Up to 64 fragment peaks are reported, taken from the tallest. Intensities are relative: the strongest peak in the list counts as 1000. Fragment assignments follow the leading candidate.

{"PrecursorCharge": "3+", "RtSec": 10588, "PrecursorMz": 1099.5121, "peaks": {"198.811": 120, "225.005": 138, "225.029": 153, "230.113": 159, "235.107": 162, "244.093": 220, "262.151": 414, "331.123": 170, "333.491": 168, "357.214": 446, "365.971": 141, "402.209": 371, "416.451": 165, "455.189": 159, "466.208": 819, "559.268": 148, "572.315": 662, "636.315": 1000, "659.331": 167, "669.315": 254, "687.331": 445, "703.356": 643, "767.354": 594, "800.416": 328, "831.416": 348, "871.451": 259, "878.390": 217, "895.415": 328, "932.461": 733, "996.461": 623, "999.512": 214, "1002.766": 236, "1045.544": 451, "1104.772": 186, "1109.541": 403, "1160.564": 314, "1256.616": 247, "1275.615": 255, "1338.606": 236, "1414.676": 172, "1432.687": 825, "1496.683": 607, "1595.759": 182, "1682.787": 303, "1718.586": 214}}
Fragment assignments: int TQ = 230.113, int FS = 235.107, int DQ = 244.093, y2 = 262.151, int SDQ = 331.123, b4 = 357.214, y4-CH4SO = 402.209, int FSYG = 455.189, y4 = 466.208, b6 = 559.268, y6-CH4SO = 572.315, y6 = 636.315, b7-H2O = 669.315, b7 = 687.331, y7-CH4SO = 703.356, y7 = 767.354, b8 = 800.416, y8-CH4SO = 831.416, b9 = 871.451, y8-NH3 = 878.390, y8 = 895.415, y9-CH4SO = 932.461, y9 = 996.461, b10 = 999.512, y10-CH4SO = 1045.544, y10 = 1109.541, b13 = 1256.616, y12 = 1338.606, y14-CH4SO = 1432.687, y14 = 1496.683, y15-CH4SO = 1595.759, y16-CH4SO = 1682.787
Candidate: AAITSDQIAQAADFFSYGTNDLTQMGLGM[+15.9949]SR 99%
Modifications: oxidation on M29
Elemental formula: C140H218N38O50S2
Calculated mass: 3295.5125 Da
Error: +0.6 ppm
Intensity explained: 84%
Bond coverage: 16 of 30
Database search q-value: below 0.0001
Protein match: Pyruvate, phosphate dikinase (ppd, Q8KBV0)
Location: 792-822
Neutral mass: 3295.514 Da
Residues the ladder does not order: A1-T4, S5-D6, A11-D13, F14-Y17, G18-T19, N20-D21, G26-L27, G28-M29, S30-R31

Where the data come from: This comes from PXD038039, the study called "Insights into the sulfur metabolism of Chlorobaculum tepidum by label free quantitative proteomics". The sample material stems from Chlorobaculum tepidum TLS. The sample: material: whole cell lysate; time: 20 hours post incubation. Cleavage enzyme: trypsin. Note that fragmentation was by HCD.